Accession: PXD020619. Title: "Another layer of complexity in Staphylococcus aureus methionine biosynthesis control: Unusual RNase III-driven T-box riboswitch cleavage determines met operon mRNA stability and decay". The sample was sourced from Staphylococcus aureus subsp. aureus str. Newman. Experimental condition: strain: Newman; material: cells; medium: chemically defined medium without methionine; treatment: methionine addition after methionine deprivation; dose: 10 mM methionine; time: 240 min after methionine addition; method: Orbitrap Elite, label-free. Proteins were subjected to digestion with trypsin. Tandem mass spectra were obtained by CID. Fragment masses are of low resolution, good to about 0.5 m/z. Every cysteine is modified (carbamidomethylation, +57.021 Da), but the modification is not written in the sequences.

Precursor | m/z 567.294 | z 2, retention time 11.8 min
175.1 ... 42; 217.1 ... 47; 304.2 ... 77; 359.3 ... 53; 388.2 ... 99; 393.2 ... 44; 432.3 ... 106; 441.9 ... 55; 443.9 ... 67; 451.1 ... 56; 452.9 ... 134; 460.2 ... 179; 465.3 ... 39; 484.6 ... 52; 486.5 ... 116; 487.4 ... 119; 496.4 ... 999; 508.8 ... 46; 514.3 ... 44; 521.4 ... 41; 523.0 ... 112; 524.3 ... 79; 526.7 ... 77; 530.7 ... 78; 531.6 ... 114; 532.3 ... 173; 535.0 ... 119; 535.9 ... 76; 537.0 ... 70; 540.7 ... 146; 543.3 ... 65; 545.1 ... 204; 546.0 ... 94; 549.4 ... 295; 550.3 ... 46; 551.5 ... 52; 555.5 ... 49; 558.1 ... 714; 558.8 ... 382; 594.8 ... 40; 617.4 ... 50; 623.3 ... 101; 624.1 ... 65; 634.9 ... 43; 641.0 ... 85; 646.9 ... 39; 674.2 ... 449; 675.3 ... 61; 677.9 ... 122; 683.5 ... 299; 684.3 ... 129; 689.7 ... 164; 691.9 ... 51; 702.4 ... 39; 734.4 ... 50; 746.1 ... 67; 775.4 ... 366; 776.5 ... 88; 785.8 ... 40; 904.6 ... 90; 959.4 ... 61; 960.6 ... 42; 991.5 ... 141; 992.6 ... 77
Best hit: AASETELKER 99%
Molecular formula: C46H80N14O19
Bonds covered: 7 of 9
Measured neutral mass: 1132.573 Da
Cleavage: one end was not made by the enzyme
Order not fixed by the main ion series: E6-L7
Peaks accounted for: 175.1 [y1] | 304.2 [y2] | 359.3 [b4] | 388.2 [y6 2+] | 432.3 [y3] | 452.9 [y7 2+] | 460.2 [b5] | 487.4 [y8-H2O 2+] | 496.4 [y8 2+] | 558.1 [precursor-H2O 2+] | 674.2 [y5] | 675.3 [y5 13C] | 702.4 [b7] | 775.4 [y6] | 776.5 [y6 13C] | 904.6 [y7] | 959.4 [b9] | 960.6 [b9 13C] | 991.5 [y8] | 992.6 [y8 13C]